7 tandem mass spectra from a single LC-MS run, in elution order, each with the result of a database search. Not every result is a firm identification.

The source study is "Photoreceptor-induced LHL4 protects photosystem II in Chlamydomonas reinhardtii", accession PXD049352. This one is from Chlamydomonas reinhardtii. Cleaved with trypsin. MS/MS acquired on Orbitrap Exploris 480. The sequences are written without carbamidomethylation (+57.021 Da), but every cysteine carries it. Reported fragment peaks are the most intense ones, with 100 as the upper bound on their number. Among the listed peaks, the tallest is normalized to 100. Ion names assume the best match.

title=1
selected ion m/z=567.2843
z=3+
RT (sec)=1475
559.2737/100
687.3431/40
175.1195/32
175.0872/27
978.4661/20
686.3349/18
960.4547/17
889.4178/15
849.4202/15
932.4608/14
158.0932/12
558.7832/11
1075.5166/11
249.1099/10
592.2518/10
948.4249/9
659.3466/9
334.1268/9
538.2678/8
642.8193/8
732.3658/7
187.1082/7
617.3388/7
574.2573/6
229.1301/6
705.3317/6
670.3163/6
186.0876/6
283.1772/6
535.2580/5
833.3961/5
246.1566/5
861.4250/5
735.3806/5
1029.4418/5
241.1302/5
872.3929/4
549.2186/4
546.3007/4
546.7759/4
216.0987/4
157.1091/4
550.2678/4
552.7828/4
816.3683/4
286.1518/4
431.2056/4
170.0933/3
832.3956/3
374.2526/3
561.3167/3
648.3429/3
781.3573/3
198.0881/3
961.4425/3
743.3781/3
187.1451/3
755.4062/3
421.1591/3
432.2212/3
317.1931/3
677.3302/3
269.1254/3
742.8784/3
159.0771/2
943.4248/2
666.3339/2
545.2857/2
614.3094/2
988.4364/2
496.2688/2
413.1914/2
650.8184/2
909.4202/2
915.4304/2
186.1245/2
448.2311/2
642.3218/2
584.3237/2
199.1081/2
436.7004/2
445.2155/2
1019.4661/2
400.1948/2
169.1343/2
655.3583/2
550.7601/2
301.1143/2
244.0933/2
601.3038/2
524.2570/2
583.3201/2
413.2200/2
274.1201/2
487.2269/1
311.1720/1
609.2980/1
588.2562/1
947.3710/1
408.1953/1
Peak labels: [(175.1195, "y1"), (246.1566, "y2"), (374.2526, "y3"), (546.3007, "y5"), (617.3388, "y6"), (732.3658, "y7"), (614.3094, "y13 2+"), (642.8193, "y14 2+"), (686.3349, "y15 2+"), (742.8784, "y16 2+"), (216.0987, "b3"), (157.1091, "y1-H2O"), (158.0932, "y1-NH3"), (229.1301, "y2-NH3"), (677.3302, "y15-H2O 2+"), (198.0881, "b3-H2O"), (311.1720, "b4-H2O"), (743.3781, "y16 2+ 13C")]
Sequences that fit: {"GGTLSGD[Dehydrated]AAAGKDAGDKAR": 0.70}

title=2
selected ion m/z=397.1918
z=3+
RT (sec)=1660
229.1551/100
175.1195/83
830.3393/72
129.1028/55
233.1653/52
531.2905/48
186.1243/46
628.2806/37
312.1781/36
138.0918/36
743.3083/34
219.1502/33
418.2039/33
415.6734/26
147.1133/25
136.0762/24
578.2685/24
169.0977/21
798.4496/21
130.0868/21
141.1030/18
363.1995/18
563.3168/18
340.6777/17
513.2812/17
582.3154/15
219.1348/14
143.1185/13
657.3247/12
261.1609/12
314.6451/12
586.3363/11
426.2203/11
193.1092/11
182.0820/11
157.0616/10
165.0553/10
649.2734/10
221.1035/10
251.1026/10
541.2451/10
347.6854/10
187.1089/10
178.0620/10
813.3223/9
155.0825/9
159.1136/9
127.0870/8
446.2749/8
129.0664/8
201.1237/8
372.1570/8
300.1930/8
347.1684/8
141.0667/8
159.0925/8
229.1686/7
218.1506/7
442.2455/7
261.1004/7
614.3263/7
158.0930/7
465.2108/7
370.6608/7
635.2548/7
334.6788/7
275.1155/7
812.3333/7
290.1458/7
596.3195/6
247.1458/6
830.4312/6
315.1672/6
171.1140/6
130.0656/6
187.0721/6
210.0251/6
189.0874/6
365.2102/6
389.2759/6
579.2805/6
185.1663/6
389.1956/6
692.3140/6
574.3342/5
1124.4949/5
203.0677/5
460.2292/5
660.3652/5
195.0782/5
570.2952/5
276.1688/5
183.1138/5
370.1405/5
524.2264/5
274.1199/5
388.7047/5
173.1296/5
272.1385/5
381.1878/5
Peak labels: [(175.1195, "y1"), (312.1781, "y2"), (426.2203, "y3"), (541.2451, "y4"), (628.2806, "y5"), (314.6451, "y5 2+"), (743.3083, "y6"), (372.1570, "y6 2+"), (830.3393, "y7"), (415.6734, "y7 2+"), (465.2108, "y8 2+"), (261.1609, "b2"), (158.0930, "y1-NH3"), (524.2264, "y4-NH3"), (812.3333, "y7-H2O"), (233.1653, "a2")]
Sequences that fit: {"LFVSDSN[Deamidated]NHR": 0.85, "LFVSDSNN[Deamidated]HR": 0.10}
Localization is not certain.

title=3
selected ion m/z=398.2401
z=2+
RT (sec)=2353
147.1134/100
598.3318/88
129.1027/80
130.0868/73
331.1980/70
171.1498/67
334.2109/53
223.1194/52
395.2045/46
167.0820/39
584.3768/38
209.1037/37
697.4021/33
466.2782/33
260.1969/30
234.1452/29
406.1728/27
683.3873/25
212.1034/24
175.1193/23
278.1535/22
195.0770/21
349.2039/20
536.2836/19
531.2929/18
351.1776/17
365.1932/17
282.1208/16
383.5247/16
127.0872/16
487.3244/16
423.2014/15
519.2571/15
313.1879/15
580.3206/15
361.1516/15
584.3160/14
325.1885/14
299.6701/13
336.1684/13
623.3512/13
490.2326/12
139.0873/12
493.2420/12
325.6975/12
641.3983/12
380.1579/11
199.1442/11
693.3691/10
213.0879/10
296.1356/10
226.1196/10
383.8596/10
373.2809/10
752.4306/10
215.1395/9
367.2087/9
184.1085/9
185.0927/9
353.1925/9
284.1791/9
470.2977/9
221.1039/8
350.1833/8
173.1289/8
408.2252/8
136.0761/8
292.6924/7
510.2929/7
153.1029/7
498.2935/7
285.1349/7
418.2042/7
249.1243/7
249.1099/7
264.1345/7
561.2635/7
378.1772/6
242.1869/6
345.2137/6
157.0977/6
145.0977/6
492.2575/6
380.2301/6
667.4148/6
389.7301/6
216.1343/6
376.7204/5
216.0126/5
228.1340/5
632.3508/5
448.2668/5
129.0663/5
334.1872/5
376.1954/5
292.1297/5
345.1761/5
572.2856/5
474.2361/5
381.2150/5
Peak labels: [(147.1134, "y1"), (260.1969, "y2"), (373.2809, "y3"), (487.3244, "y4"), (584.3768, "y5"), (292.6924, "y5 2+"), (641.3983, "y6"), (212.1034, "b2"), (423.2014, "b4"), (536.2836, "b5"), (129.1027, "y1-H2O"), (130.0868, "y1-NH3"), (242.1869, "y2-H2O"), (470.2977, "y4-NH3"), (284.1791, "y5-NH3 2+"), (195.0770, "b2-NH3"), (292.1297, "b3-NH3"), (406.1728, "b4-NH3"), (519.2571, "b5-NH3"), (127.0872, "a1"), (184.1085, "a2"), (395.2045, "a4"), (389.7301, "p-NH3 2+"), (325.1885, "internal-PNL")]
Sequences that fit: {"[Delta:H(2)C(2)]-QGPNLLK": 0.70}

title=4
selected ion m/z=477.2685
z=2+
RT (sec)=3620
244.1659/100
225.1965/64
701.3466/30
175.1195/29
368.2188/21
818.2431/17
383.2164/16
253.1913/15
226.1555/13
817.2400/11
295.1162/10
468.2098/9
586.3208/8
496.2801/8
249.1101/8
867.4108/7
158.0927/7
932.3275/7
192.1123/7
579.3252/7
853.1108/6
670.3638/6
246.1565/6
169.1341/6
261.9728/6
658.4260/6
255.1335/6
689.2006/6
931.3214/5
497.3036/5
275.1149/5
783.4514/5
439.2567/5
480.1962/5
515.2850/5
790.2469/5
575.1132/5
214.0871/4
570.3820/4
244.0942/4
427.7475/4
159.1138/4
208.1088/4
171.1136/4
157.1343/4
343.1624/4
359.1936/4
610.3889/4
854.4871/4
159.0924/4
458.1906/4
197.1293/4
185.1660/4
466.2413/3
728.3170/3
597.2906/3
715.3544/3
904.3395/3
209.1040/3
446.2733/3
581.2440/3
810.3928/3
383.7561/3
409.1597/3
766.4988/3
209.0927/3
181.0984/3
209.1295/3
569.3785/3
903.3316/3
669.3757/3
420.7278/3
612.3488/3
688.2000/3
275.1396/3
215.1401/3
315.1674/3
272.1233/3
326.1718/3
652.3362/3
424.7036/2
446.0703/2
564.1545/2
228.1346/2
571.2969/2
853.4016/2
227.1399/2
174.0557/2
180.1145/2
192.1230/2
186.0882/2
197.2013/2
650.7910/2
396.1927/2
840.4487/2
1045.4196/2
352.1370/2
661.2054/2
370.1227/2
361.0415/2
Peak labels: none made
Sequences that fit: unidentified

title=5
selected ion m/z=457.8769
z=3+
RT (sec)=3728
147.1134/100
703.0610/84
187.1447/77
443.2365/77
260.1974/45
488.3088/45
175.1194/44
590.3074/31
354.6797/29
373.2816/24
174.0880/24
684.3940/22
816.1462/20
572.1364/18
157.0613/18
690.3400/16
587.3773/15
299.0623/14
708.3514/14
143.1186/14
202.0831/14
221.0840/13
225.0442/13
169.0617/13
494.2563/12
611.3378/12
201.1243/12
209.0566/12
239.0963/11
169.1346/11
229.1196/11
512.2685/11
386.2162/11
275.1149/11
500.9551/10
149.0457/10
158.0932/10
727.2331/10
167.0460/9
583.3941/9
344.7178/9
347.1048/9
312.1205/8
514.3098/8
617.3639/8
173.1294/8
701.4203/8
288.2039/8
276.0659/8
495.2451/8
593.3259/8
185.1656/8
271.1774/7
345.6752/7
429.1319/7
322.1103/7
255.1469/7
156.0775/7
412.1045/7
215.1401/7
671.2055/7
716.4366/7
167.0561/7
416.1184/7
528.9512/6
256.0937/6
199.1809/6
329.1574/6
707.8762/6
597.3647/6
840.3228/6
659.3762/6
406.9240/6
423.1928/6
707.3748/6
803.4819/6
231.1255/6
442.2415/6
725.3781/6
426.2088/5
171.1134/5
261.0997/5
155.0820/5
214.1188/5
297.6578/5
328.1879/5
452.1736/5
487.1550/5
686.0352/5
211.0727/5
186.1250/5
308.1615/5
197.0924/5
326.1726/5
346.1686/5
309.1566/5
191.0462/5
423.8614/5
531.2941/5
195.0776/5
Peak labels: [(147.1134, "y1"), (260.1974, "y2"), (373.2816, "y3"), (187.1447, "y3 2+"), (488.3088, "y4"), (587.3773, "y5"), (701.4203, "y6"), (202.0831, "b2"), (412.1045, "b4"), (572.1364, "b5"), (671.2055, "b6"), (684.3940, "y6-NH3"), (256.0937, "b3-NH3"), (174.0880, "a2"), (328.1879, "internal-VDL")]
Sequences that fit: {"NSADCVNVDLLK + an aluminium ion in place of three protons (+23.958 Da) (site open)": 0.90}

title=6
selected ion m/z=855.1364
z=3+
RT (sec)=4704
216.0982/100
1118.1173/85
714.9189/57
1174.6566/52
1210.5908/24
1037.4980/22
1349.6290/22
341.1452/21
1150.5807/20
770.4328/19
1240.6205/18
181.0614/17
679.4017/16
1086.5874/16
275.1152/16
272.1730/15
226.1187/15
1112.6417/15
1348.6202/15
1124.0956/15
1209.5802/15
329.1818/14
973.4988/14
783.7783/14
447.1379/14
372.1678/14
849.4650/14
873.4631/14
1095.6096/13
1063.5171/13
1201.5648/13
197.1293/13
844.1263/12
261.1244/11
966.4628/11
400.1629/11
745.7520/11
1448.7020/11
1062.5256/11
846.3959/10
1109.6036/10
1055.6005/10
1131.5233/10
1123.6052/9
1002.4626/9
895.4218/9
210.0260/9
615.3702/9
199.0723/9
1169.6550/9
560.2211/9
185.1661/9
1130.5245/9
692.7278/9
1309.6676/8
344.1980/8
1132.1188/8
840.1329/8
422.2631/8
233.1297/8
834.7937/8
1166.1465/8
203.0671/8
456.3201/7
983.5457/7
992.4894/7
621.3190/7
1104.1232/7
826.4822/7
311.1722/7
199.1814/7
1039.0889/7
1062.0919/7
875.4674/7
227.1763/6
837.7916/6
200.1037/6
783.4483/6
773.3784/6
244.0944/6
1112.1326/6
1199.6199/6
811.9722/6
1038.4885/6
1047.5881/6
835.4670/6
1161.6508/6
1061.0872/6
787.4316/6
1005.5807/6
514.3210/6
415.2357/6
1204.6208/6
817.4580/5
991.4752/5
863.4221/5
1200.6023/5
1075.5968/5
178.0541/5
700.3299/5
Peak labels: [(422.2631, "y7 2+"), (514.3210, "y9 2+"), (615.3702, "y11 2+"), (679.4017, "y12 2+"), (714.9189, "y13 2+"), (770.4328, "y14 2+"), (1118.1173, "y20 2+"), (1174.6566, "y21 2+"), (216.0982, "b2"), (329.1818, "b3"), (826.4822, "y7-NH3"), (1109.6036, "y20-NH3 2+"), (1166.1465, "y21-NH3 2+"), (199.0723, "b2-NH3"), (311.1722, "b3-H2O"), (849.4650, "p-NH3 3+"), (341.1452, "internal-PQD")]
Sequences that fit: {"SQLKNPQDIE[Dehydrated]AQTTALQIASLRR": 0.30}

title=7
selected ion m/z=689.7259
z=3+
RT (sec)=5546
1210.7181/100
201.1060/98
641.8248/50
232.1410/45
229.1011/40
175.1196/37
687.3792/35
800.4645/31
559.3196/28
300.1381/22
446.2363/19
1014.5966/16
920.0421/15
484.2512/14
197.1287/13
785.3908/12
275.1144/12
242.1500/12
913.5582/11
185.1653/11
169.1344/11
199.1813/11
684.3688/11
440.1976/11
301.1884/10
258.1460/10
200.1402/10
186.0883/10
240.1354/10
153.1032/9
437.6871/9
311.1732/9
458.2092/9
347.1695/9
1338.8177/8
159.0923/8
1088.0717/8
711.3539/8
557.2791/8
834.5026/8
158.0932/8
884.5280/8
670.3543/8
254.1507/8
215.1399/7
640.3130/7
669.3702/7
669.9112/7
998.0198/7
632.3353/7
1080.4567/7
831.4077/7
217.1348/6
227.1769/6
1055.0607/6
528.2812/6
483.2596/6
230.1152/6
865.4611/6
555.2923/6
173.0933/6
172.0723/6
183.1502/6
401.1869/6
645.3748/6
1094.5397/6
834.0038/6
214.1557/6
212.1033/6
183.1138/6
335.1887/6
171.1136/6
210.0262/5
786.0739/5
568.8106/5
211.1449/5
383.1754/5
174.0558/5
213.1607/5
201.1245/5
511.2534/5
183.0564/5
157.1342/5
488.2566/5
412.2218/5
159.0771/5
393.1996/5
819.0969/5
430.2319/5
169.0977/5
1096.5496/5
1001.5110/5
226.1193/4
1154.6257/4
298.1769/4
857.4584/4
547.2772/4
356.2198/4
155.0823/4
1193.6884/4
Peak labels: [(175.1196, "y1"), (232.1410, "y2"), (347.1695, "y3"), (446.2363, "y4"), (559.3196, "y5"), (687.3792, "y6"), (800.4645, "y7"), (913.5582, "y8"), (1014.5966, "y9"), (1210.7181, "y11"), (1338.8177, "y12"), (669.9112, "y12 2+"), (834.0038, "y16 2+"), (884.5280, "y17 2+"), (920.0421, "y18 2+"), (229.1011, "b2"), (300.1381, "b3"), (401.1869, "b4"), (458.2092, "b5"), (557.2791, "b6"), (857.4584, "b9"), (1154.6257, "b12"), (158.0932, "y1-NH3"), (669.3702, "y6-H2O"), (670.3543, "y6-NH3"), (335.1887, "y6-H2O 2+"), (1193.6884, "y11-NH3"), (383.1754, "b4-H2O"), (440.1976, "b5-H2O"), (640.3130, "b7-H2O"), (711.3539, "b8-H2O"), (568.8106, "b12-H2O 2+"), (201.1060, "a2"), (155.0823, "internal-AT-H2O"), (159.0771, "internal-TG"), (169.1344, "internal-PV-CO"), (173.0933, "internal-AT"), (183.1138, "internal-VT-H2O"), (185.1653, "internal-IV-CO"), (197.1287, "internal-PV"), (199.1813, "internal-IL-CO"), (200.1402, "internal-AK"), (201.1245, "internal-VT"), (212.1033, "internal-ATG-H2O"), (213.1607, "internal-IV"), (214.1557, "internal-LQ-CO"), (215.1399, "internal-TI"), (227.1769, "internal-IL"), (230.1152, "internal-ATG"), (240.1354, "internal-TGV-H2O"), (242.1500, "internal-LQ"), (258.1460, "internal-TGV"), (298.1769, "internal-PVT"), (301.1884, "internal-TAK"), (834.5026, "y16 2+ 13C")]
Sequences that fit: {"[Delta:H(2)C(2)]-AMATGVTAKPVTILQIVDGR": 0.85}